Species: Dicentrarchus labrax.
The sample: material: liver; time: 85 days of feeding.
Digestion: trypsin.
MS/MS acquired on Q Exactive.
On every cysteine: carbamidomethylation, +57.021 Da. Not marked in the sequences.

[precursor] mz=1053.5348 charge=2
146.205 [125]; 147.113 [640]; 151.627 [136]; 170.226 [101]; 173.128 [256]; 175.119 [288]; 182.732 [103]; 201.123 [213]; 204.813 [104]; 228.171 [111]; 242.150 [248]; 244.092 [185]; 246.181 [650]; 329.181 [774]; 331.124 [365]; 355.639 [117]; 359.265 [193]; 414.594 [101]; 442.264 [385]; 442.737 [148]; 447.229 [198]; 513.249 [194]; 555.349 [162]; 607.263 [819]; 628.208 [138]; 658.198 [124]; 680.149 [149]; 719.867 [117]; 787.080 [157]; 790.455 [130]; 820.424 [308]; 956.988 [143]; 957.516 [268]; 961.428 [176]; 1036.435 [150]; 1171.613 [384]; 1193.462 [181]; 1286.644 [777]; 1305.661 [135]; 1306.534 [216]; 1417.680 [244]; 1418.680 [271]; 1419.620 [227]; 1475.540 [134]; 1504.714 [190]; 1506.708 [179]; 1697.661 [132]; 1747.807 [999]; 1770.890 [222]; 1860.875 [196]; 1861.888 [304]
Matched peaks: y1 +K 147.113, y2 +V 246.181, y3 +I 359.265, y7 820.424, b2 +SL 201.123, b3 +Q 329.181, b4 +L 442.264, b5 +L 555.349, b8 +MDR 957.516, b10 +VD 1171.613, b11 +D 1286.644, b12 +M 1417.680, b13 +S 1504.714, b15 +QD 1747.807, b16 +I 1860.875, y2-H2O 228.171, a2 173.128, int LQ 242.150, int QD 244.092, int SQD 331.124, b12 iso1 1418.680, b16 iso1 1861.888
Best candidate: SLQLLMDRVDDMSQDIVK
How sure: 99%
Theoretical neutral mass: 2105.0497 Da
Matched intensity: 61%
Bond coverage: 12 of 17
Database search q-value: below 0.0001
Observed mass: 2105.055 Da